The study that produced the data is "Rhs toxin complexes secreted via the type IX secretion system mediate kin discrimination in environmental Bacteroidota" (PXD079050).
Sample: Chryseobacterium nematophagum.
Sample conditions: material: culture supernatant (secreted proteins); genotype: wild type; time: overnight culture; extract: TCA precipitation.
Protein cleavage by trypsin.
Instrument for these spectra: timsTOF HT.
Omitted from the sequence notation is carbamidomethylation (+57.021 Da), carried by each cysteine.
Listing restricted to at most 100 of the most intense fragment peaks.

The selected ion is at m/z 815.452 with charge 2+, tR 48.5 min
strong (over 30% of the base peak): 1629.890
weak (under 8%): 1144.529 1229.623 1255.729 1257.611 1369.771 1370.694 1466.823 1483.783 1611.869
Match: YPNPSKDEVNILLK
Match probability: 99%
Monoisotopic mass: 1628.8774 Da
Intensity explained: 97%
Backbone bonds with an ion: 7 of 13
Observed mass: 1628.889 Da
Cleavage: one end was not made by the enzyme
Residues whose order the peaks leave open: P4-N10
Ions assigned: 1144.529: b10 | 1229.623: a11 | 1255.729: y11 | 1257.611: b11 | 1369.771: y12 | 1370.694: b12 | 1466.823: y13 | 1483.783: b13 | 1629.890: prec